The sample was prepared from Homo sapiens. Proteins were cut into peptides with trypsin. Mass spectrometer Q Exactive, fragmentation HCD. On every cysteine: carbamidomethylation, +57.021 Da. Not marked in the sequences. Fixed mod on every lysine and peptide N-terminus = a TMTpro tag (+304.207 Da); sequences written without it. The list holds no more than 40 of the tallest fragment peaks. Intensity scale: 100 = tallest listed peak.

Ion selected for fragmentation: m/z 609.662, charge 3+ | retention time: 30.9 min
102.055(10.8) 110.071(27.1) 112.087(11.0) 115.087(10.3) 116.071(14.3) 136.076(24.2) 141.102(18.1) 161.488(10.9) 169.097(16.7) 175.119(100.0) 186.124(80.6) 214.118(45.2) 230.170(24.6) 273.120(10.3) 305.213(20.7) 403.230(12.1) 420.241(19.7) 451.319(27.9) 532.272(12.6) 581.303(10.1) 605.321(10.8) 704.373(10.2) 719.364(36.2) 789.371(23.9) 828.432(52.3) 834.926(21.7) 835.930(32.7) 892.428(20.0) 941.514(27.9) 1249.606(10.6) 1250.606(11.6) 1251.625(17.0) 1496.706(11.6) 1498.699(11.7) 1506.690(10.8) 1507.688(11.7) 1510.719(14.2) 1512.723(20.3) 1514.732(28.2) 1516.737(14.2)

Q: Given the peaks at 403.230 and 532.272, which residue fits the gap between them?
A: The gap comes to 129.042. The residue that fits is glutamate (E), residue mass 129.043.

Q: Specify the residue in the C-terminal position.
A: Arginine [R].

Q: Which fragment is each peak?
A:
m/z 175.119: y1 +R
m/z 403.230: y3 +ID
m/z 532.272: y4 +E
m/z 789.371: y7 +GAE
m/z 704.373: y10++ +GKE
m/z 420.241: b1 +D
m/z 273.120: y2-NH3
m/z 102.055: imm(E)
m/z 112.087: imm(R-NH3)
m/z 305.213: intact tag

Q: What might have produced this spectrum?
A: DGKEGAEEIDR
P(correct): 0.99
Could also be: nothing close